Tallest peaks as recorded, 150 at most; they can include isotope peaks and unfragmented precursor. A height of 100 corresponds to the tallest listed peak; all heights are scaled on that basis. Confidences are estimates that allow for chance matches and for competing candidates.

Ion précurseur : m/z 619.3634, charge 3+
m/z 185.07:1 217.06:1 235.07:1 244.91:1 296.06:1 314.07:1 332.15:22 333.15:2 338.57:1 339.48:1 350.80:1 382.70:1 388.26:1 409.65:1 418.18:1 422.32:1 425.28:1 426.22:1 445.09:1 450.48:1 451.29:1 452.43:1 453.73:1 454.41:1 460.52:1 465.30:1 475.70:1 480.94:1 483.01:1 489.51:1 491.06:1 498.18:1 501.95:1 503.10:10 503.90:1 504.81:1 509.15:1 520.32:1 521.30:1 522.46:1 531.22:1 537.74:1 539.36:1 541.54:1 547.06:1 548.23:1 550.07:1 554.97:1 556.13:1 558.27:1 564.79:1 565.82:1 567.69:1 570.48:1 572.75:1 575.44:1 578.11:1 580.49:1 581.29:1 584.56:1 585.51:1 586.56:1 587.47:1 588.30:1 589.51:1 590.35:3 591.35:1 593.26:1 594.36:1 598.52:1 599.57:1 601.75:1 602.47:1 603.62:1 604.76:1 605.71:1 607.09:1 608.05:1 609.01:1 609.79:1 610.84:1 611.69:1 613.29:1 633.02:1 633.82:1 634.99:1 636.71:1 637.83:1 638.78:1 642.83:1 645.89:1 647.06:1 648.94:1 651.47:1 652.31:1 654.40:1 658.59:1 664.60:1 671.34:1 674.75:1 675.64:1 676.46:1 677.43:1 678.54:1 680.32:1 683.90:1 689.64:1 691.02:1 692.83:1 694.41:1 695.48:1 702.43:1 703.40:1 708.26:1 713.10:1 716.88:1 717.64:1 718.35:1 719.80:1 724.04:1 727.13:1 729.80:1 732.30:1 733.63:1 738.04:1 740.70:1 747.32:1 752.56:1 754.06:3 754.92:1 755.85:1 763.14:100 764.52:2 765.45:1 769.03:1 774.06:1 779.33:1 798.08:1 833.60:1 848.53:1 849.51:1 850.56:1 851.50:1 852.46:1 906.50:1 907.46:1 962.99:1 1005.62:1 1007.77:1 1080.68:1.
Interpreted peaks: y3 (332.15), b7(2+) (503.10), b9(2+) (763.14), b9-H2O(2+) (754.06)
Proposed sequence: (tmtpro)-LAVNFGVSK(tmtpro)PSE (probable, 90%)
Modifications: a TMTpro tag on the N-terminus and a TMTpro tag on K9 | Chemical formula: C72[13C]14H140N16[15N]4O24 | Calculated monoisotopic mass: 1855.0700 Da | Precursor mass error: -0.9 ppm | Intensity explained: 74% | Backbone bonds with an ion: 2 of 11 | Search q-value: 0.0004 | From protein: 5'-3' exoribonuclease 1 (XRN1, Q8IZH2) | Residues: 1695-1706 | Taxon: Homo sapiens | Precursor neutral mass: 1855.068 Da

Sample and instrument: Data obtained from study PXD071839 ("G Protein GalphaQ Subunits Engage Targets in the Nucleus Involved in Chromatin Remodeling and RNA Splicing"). The biological material was derived from Homo sapiens. Proximity labeling screen to identify signaling partners of the G protein alpha subunit Galphaq in HEK293A cells using TurboID fused to wild-type or constitutively active (Q209L) Galphaq, with a plasma membrane-targeted TurboID-CaaX as a non-specific control, each in triplicate. Biotinylated proteins were captured by streptavidin and quantified by TMT10plex multiplexed LC-MS/MS. Cleaved with trypsin. Acquisition details: instrument Orbitrap Fusion, fragmentation CID. Fragment masses are of low resolution, good to about 0.5 m/z.